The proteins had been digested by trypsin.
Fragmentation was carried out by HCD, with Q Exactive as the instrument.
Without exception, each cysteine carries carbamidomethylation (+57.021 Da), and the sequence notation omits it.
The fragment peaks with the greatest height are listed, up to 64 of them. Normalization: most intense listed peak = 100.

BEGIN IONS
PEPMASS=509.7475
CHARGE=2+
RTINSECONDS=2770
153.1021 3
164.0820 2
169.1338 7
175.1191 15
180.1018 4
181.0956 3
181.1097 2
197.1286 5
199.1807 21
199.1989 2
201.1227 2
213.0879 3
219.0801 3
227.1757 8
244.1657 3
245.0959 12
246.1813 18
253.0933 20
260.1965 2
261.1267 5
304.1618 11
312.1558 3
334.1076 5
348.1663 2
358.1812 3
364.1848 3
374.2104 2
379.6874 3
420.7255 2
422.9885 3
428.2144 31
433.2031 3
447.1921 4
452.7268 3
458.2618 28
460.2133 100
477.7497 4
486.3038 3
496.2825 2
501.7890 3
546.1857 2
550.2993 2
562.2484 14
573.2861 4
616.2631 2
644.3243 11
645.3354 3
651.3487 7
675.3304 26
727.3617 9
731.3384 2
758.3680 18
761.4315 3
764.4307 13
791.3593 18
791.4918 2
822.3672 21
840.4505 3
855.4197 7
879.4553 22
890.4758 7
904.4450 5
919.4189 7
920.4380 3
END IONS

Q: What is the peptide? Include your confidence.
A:
#1 VPM(+15.99)IEEER, firm, 99%

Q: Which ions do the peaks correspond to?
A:
y1	175.1191
y2	304.1618
y3	433.2031
y4	562.2484
y5	675.3304
y6	822.3672
y7	919.4189
y7 2+	460.2133
b2	197.1286
y6-CH4SO	758.3680
y7-CH4SO	855.4197
y7-CH4SO 2+	428.2144
a2	169.1338
p-CH4SO 2+	477.7497
int. PM(+15.99)I	358.1812
int. PM(+15.99)IEE	616.2631
Probably co-isolated: ILM(+15.99)ADPDVK, 2+, precursor 509.27. Ions: b2 227.1757, y2 246.1813, b3 374.2104, y4 458.2618, y5 573.2861, y6 644.3243, y7 791.3593, y8 904.4450